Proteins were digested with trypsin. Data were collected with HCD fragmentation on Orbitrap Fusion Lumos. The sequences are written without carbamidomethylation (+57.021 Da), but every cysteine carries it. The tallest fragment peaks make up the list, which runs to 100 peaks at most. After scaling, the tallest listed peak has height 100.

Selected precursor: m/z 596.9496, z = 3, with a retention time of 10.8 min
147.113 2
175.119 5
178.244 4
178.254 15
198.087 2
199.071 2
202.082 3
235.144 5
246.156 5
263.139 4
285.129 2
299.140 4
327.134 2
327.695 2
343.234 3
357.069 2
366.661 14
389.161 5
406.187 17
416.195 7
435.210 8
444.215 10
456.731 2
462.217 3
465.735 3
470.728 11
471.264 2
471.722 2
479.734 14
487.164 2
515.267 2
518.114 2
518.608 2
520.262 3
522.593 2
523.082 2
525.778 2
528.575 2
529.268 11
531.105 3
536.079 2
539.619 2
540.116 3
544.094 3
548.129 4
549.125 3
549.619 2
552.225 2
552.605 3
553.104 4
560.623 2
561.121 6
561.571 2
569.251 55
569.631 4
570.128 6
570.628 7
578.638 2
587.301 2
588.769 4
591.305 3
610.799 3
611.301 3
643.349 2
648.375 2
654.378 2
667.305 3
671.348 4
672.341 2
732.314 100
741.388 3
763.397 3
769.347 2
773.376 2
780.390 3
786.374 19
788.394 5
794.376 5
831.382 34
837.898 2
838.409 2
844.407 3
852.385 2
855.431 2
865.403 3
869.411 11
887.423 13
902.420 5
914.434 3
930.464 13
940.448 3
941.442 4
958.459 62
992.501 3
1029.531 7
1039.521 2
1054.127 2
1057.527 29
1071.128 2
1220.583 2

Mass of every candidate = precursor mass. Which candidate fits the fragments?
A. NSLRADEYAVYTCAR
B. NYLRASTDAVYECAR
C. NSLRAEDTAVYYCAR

C, sequence NSLRAEDTAVYYCAR.

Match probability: 0.99
Peak assignments: 175.119 y1; 246.156 y2; 406.187 y3; 569.251 y4; 285.129 y4^2+; 732.314 y5; 366.661 y5^2+; 831.382 y6; 416.195 y6^2+; 902.420 y7; 794.376 y13^2+; 837.898 y14^2+; 202.082 b2; 471.264 b4; 671.348 b6; 786.374 b7; 887.423 b8; 444.215 b8^2+; 958.459 b9; 479.734 b9^2+; 1057.527 b10; 529.268 b10^2+; 1220.583 b11; 610.799 b11^2+; 389.161 y3-17; 552.225 y4-17; 263.139 b5-17^2+; 769.347 b7-17; 869.411 b8-18; 435.210 b8-18^2+; 940.448 b9-18; 470.728 b9-18^2+; 1039.521 b10-18; 520.262 b10-18^2+; 643.349 a6; 930.464 a9; 1029.531 a10; 299.140 int YY-28; 327.134 int YY; 487.164 int YYC; 611.301 b11^2+ isotope